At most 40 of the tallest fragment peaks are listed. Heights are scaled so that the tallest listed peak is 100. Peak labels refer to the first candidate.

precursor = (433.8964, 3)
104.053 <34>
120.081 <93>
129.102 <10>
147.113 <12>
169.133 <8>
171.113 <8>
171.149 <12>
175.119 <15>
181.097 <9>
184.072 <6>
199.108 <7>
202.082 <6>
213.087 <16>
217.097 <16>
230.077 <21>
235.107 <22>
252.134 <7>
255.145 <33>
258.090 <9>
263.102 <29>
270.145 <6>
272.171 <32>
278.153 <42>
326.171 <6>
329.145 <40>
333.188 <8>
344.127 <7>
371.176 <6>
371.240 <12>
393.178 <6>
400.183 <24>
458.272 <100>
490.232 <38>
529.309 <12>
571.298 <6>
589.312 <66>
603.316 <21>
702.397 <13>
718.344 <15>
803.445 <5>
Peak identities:
104.05,Imm-M
171.11,VA internal
175.12,y1+
181.10,PT-H2O internal
199.11,PT internal
202.08,a2+
230.08,b2+
252.13,APT-H2O internal
255.15,y2-NH3+
270.15,APT internal
272.17,y2+
329.15,b3+
371.24,y3+
400.18,b4+
458.27,y4+
571.30,y5-H2O+
589.31,y5+
702.40,y6+
803.45,y7+
Interpretation: NDVAPTLMSVPR [very high, 99%]
Modified residues: none | Monoisotopic mass: 1298.6653 Da | Intensity explained: 53% | Protein match: Cadherin-1 (CDH1, P12830) | Location: 785-796 | Protein's organism: Homo sapiens | Observed mass: 1298.667 Da

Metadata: Species of origin: Homo sapiens. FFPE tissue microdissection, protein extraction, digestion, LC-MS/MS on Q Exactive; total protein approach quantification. Conditions of this sample: material: colorectal tissue, microdissected cells (FFPE); clinical group: adenoma. The digestion used trypsin. Fragmentation method: HCD.